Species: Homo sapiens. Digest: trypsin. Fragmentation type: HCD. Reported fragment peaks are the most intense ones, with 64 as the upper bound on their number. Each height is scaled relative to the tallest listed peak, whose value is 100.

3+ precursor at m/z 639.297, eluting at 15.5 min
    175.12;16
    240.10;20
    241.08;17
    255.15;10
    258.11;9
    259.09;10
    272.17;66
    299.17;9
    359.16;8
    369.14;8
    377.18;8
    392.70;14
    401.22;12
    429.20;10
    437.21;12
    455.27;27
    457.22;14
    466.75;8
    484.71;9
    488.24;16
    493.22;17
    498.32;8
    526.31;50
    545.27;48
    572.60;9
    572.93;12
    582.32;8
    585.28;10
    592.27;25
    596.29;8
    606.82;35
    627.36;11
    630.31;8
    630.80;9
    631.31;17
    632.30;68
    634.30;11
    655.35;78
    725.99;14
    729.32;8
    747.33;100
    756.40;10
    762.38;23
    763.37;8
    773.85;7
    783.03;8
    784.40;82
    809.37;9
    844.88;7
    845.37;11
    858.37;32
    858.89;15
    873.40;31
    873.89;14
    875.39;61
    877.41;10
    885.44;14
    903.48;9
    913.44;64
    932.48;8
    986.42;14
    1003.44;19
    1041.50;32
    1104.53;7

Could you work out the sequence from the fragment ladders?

The precursor at m/z 639.297, charge 3+, has a neutral mass of 1914.869 Da.

y ladder as read from the C-terminus, with water plus a proton (19.018) as the base:
y1 175.12: +156.10 = R
y2 272.17: +97.05 = P
y3 401.22: +129.05 = E
y4 488.24: +87.02 = S
y5 545.27: +57.03 = G
y6 632.30: +87.03 = S
y7 747.33: +115.03 = D
y8 875.39: +128.06 = Q
y9 1003.44: +128.05 = Q
Beyond the last y ion, up to the whole peptide (MH+): 912.44 = a gap, left open

Reading the b ions from the N-terminus, with a proton (1.007) as the start:
b(n) 455.27: +454.26 = a gap, left open
b(n) 526.31: +71.04 = A
b(n) 655.35: +129.04 = E
b(n) 784.40: +129.05 = E
b(n) 913.44: +129.04 = E
b(n) 1041.50: +128.06 = Q

Together the steps give <gap 454.26>AEEEQQDSGSEPR, with each open stretch written as its mass.

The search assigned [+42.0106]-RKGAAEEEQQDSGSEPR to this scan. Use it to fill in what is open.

[+42.0106]-RKGA weighs 454.265, for the gap of 454.26.
Calculated mass 1914.867 Da; observed 1914.869 Da.

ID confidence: near certain, 98%
Ion assignments:
* 175.12 = y1 +R
* 272.17 = y2 +P
* 401.22 = y3 +E
* 488.24 = y4 +S
* 545.27 = y5 +G
* 632.30 = y6 +S
* 747.33 = y7 +D
* 875.39 = y8 +Q
* 1003.44 = y9 +Q
* 455.27 = b4
* 526.31 = b5 +A
* 655.35 = b6 +E
* 784.40 = b7 +E
* 392.70 = b7^2+
* 913.44 = b8 +E
* 457.22 = b8^2+
* 1041.50 = b9 +Q
* 585.28 = b10^2+ +Q
* 255.15 = y2-NH3
* 729.32 = y7-H2O
* 429.20 = y8-H2O^2+
* 986.42 = y9-NH3
* 493.22 = y9-H2O^2+
* 498.32 = a5
* 627.36 = a6
* 756.40 = a7
* 885.44 = a8
* 240.10 = int. EQ-H2O
* 241.08 = int. EE-H2O
* 258.11 = int. EQ
* 259.09 = int. EE